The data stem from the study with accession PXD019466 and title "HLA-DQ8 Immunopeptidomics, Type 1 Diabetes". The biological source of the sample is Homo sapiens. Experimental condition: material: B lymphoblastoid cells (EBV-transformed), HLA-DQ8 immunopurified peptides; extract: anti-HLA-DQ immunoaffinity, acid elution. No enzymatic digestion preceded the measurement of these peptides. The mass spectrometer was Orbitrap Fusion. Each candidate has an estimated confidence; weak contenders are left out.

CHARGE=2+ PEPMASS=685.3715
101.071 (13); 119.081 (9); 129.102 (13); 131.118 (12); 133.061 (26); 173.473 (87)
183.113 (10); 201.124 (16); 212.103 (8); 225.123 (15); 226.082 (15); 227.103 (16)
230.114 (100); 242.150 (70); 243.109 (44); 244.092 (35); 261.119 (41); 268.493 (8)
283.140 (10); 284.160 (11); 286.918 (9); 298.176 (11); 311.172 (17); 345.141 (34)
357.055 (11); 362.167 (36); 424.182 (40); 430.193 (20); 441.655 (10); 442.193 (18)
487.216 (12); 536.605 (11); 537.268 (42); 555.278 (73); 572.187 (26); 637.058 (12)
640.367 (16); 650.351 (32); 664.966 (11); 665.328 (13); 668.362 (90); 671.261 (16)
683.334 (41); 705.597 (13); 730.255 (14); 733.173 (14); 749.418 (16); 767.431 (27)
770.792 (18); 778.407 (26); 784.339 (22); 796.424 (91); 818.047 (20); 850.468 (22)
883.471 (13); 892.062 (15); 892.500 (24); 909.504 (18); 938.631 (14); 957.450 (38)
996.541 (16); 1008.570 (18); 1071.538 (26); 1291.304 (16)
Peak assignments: imm Q 101.071; y1 133.061; b2-NH3 225.123; b2 242.150; y2-H2O 243.109; y2-NH3 244.092; y2 261.119; y3-NH3 345.141; y3 362.167; int(PEGGT) 442.193; int(PEGGTI) 555.278; b7-H2O 665.328; b7 683.334; b8-H2O 778.407; b8 796.424; b9 909.504; b10 1008.570
Likeliest peptide: IQPEGGTIIVTQN
Reliability: high
Chemical formula: C59H100N16O21
Theoretical neutral mass: 1368.7249 Da
Precursor error: +2.6 ppm
Bonds covered: 7 of 12
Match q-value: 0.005
From protein: SLAM family member 7 (SLAMF7, Q9NQ25)
Neutral mass: 1368.728 Da